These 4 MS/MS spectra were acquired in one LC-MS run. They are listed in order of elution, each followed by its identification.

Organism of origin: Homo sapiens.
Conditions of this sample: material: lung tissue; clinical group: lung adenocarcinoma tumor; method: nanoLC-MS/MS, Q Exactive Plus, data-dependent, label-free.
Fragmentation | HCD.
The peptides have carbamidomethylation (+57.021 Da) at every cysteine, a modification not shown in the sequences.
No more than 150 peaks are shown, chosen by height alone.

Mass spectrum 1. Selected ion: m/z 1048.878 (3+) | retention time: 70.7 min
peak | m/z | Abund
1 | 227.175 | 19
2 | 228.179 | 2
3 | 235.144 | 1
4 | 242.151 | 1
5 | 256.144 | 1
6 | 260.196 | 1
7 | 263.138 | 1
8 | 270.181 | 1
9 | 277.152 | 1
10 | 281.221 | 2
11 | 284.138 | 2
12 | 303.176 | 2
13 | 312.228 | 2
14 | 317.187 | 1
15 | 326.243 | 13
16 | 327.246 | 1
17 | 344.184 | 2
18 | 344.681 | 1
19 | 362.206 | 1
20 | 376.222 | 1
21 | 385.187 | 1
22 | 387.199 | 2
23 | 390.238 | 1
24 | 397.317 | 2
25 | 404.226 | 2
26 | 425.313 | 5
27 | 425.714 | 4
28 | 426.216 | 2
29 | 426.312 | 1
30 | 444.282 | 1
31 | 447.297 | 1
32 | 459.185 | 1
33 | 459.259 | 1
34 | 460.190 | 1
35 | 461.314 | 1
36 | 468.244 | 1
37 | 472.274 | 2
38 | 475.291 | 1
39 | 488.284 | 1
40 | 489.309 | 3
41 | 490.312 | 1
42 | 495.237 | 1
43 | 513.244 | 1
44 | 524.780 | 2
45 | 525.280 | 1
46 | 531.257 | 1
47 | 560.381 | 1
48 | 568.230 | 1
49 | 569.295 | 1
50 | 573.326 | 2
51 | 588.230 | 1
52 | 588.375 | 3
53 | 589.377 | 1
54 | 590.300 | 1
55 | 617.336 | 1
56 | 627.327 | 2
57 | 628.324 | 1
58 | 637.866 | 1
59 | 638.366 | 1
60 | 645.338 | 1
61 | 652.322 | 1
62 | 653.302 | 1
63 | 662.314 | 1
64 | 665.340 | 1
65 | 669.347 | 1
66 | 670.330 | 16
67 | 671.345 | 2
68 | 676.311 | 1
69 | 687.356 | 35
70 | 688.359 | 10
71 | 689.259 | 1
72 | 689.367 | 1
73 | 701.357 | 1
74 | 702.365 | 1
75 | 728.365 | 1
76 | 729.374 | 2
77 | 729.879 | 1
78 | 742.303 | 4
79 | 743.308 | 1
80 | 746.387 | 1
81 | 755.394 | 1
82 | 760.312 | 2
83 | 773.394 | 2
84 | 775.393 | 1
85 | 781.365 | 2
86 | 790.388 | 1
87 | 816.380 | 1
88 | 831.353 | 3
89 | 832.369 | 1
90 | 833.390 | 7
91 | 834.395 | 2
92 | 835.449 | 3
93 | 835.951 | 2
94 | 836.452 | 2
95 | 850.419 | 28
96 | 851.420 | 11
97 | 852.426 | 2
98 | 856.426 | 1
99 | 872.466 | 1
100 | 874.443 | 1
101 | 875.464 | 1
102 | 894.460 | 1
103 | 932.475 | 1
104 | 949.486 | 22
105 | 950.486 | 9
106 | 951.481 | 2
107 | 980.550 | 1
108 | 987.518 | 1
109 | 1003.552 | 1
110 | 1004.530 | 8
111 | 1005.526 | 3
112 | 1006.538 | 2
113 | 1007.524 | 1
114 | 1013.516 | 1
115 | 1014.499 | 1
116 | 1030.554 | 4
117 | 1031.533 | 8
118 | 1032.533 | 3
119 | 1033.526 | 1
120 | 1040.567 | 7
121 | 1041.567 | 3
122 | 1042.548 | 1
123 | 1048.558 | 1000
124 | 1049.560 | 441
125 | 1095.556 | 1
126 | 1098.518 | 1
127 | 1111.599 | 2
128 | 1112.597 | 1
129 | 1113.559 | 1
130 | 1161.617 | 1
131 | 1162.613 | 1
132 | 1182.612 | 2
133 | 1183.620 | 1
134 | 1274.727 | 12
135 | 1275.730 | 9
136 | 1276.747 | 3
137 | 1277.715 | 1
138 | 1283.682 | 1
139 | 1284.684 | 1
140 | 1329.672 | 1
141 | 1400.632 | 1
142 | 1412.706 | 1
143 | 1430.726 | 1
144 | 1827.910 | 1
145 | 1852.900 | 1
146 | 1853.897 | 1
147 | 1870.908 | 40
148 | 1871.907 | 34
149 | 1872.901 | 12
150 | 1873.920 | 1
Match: (+42.01)-LWSKMNVEEAGGEALGRLLVVYPWTQR, 0.90
Organism: Homo sapiens
Observed mass: 3143.612 Da
What each peak is:
303.176: y2
404.226: y3
590.300: y4
687.356: y5
344.184: y5 2+
850.419: y6
425.714: y6 2+
949.486: y7
524.780: y8 2+
1274.727: y10
637.866: y10 2+
344.681: b5 2+
1870.908: b17
387.199: y3-NH3
669.347: y5-H2O
833.390: y6-NH3
1030.554: y8-H2O
1031.533: y8-NH3
670.330: b5-H2O
1852.900: b17-H2O
227.175: int LL
235.144: int VY-CO
242.151: int ALG
256.144: int PW-CO
263.138: int VY
284.138: int PW
312.228: int LVV
326.243: int LLV
362.206: int VVY
385.187: int PWT
425.313: int LLVV
459.259: int VVYP
475.291: int LVVY
513.244: int PWTQ
228.179: int LL isotope
327.246: int LLV isotope
426.216: y6 2+ isotope
426.312: int LLVV isotope
525.280: y8 2+ isotope
638.366: y10 2+ isotope
688.359: y5 isotope
689.367: y5 2nd isotope
834.395: y6-NH3 isotope
851.420: y6 isotope
852.426: y6 2nd isotope
950.486: y7 isotope
951.481: y7 2nd isotope
1032.533: y8-NH3 isotope
1275.730: y10 isotope
1853.897: b17-H2O isotope
1871.907: b17 isotope
1872.901: b17 2nd isotope
1873.920: b17 3rd isotope

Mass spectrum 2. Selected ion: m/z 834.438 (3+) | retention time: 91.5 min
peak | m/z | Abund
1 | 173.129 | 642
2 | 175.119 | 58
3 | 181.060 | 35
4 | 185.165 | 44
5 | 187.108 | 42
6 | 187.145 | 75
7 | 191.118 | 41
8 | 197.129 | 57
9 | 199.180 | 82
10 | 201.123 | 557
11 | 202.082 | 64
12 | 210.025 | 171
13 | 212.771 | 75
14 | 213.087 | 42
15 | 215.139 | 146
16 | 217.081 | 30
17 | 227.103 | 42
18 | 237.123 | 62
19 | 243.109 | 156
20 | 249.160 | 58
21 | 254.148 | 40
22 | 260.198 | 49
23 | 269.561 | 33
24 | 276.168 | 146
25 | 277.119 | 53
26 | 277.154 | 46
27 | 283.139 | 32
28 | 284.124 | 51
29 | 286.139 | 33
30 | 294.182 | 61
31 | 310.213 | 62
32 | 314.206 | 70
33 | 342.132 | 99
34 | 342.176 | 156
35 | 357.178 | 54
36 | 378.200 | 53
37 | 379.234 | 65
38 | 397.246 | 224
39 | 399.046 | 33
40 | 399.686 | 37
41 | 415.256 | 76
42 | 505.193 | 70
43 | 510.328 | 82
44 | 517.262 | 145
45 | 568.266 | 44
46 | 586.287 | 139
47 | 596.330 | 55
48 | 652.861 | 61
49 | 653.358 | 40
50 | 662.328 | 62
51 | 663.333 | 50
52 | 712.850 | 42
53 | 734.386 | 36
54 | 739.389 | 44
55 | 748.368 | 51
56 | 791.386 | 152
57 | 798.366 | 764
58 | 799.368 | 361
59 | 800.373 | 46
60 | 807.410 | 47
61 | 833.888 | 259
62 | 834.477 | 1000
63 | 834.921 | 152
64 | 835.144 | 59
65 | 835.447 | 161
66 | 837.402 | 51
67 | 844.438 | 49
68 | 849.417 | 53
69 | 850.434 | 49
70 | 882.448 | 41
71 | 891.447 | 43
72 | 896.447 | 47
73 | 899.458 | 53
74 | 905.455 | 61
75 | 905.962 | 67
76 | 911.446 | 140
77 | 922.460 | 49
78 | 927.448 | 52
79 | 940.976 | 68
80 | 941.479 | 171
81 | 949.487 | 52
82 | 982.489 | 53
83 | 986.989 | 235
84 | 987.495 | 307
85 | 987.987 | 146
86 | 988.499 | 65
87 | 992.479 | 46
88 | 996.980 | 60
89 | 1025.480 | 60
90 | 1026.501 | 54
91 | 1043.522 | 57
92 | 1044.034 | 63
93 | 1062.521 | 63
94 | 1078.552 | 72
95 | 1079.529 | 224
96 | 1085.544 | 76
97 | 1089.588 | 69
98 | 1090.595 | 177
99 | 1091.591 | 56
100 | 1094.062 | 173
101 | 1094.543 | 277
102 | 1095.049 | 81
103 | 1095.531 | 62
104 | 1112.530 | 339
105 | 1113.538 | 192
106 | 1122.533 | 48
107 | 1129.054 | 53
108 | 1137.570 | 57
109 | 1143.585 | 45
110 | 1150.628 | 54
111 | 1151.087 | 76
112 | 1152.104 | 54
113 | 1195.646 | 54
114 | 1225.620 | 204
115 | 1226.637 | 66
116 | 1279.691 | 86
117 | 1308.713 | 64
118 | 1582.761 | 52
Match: SLLTLYLDNNKISNIPDEYFK at M+1, 0.90
Organism: Homo sapiens
Observed mass: 2500.292 Da (M+1 peak)
What each peak is:
294.182: y2
586.287: y4
798.366: y6
399.686: y6 2+
911.446: y7
1025.480: y8
1112.530: y9
1225.620: y10
734.386: y12 2+
791.386: y13 2+
905.455: y15 2+
986.989: y16 2+
1043.522: y17 2+
1094.062: y18 2+
201.123: b2
314.206: b3
415.256: b4
277.154: y2-NH3
568.266: y4-H2O
896.447: y15-H2O 2+
1085.544: y18-NH3 2+
397.246: b4-H2O
510.328: b5-H2O
949.487: b17-NH3 2+
1095.531: b19-NH3 2+
173.129: a2
187.145: int LT-CO
197.129: int LT-H2O
202.082: int SN
213.087: int PD
215.139: int LT
342.132: int PDE
378.200: int TLY
505.193: int PDEY
799.368: y6 isotope
800.373: y6 2nd isotope
905.962: y15 2+ isotope
987.495: y16 2+ isotope
987.987: y16 2+ 2nd isotope
1113.538: y9 isotope

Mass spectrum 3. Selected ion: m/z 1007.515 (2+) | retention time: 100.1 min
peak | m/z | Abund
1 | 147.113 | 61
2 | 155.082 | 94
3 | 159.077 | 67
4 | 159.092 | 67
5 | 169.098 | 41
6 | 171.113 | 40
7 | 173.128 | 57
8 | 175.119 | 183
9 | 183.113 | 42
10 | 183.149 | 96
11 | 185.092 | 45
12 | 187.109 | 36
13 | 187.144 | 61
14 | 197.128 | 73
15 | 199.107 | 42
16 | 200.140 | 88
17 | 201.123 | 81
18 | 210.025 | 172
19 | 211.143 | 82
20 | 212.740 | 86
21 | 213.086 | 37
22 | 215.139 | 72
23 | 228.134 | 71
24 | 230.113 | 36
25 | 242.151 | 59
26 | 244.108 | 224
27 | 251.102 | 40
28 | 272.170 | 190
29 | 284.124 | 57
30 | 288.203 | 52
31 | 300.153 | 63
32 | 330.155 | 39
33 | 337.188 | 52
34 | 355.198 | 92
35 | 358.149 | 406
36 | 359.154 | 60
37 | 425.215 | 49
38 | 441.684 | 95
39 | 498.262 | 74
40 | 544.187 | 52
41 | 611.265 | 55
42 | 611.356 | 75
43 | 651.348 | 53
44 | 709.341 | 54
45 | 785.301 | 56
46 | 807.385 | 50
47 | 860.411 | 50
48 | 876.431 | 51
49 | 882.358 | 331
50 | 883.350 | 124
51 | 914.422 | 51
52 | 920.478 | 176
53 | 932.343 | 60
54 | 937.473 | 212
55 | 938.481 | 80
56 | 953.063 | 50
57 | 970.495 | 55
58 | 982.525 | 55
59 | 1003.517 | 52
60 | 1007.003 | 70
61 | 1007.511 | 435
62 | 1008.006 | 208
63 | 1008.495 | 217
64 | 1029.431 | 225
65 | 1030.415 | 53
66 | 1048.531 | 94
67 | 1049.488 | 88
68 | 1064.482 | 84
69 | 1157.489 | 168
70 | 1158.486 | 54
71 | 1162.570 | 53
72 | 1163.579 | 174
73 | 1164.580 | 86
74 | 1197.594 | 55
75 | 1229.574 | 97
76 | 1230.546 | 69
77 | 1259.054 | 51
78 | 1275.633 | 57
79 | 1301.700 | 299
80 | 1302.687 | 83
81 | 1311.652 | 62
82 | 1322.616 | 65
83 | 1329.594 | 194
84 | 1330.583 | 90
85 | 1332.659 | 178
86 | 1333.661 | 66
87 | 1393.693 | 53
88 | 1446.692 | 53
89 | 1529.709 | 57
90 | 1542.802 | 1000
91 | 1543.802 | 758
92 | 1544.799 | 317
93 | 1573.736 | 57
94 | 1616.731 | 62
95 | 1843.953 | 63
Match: GWNIPIGLLYCDLPEPR at M+1, 0.90
Organism: Homo sapiens
Observed mass: 2013.015 Da (M+1 peak)
What each peak is:
175.119: y1
272.170: y2
498.262: y4
611.356: y5
1049.488: y8
1162.570: y9
1275.633: y10
1332.659: y11
1542.802: y13
244.108: b2
358.149: b3
709.341: y6-NH3
330.155: a3
159.092: Imm-W
359.154: b3 isotope
1163.579: y9 isotope
1164.580: y9 2nd isotope
1333.661: y11 isotope
1543.802: y13 isotope
1544.799: y13 2nd isotope

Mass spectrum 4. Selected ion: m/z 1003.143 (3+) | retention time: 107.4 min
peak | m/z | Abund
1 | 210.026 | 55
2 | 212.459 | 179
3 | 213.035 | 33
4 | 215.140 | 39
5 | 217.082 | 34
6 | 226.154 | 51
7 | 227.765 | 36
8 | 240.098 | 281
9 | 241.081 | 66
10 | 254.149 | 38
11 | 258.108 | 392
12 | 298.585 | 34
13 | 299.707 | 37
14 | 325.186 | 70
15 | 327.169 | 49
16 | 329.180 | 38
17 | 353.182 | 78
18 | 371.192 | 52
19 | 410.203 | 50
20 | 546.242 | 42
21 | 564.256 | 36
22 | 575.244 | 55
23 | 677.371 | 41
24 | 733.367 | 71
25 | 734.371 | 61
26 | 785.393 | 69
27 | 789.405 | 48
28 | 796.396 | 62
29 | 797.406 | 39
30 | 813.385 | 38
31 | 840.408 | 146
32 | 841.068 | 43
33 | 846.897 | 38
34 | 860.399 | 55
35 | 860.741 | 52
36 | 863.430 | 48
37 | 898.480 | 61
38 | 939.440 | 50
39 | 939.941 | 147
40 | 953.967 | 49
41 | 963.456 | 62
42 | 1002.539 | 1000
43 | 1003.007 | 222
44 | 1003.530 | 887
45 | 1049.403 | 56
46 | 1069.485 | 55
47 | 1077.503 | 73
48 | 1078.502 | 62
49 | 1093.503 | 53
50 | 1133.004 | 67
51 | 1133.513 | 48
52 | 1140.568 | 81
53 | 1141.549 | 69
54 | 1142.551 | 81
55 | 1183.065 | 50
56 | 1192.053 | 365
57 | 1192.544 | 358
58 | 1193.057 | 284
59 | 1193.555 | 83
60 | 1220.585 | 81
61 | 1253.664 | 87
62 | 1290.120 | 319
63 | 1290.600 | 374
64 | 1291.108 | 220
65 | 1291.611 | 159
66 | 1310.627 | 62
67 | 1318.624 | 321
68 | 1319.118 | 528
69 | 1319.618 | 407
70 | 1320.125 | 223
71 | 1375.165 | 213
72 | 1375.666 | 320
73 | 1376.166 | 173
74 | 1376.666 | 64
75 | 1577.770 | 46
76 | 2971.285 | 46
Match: EQLGPVTQEFWDNLEKETEGLRQEM at M+1, 0.90
Organism: Homo sapiens
Observed mass: 3006.407 Da (M+1 peak)
What each peak is:
733.367: y6
963.456: y8
1220.585: y10
939.440: y15 2+
1077.503: y17 2+
1192.053: y19 2+
1290.120: y21 2+
1318.624: y22 2+
1375.165: y23 2+
258.108: b2
371.192: b3
546.242: y4-NH3
1133.004: y18-NH3 2+
240.098: b2-H2O
241.081: b2-NH3
353.182: b3-H2O
410.203: b4-H2O
254.149: int GPV
329.180: int VTQ
734.371: y6 isotope
939.941: y15 2+ isotope
1133.513: y18-NH3 2+ isotope
1319.118: y22 2+ isotope
1319.618: y22 2+ 2nd isotope
1320.125: y22 2+ 3rd isotope
1375.666: y23 2+ isotope
1376.166: y23 2+ 2nd isotope
1376.666: y23 2+ 3rd isotope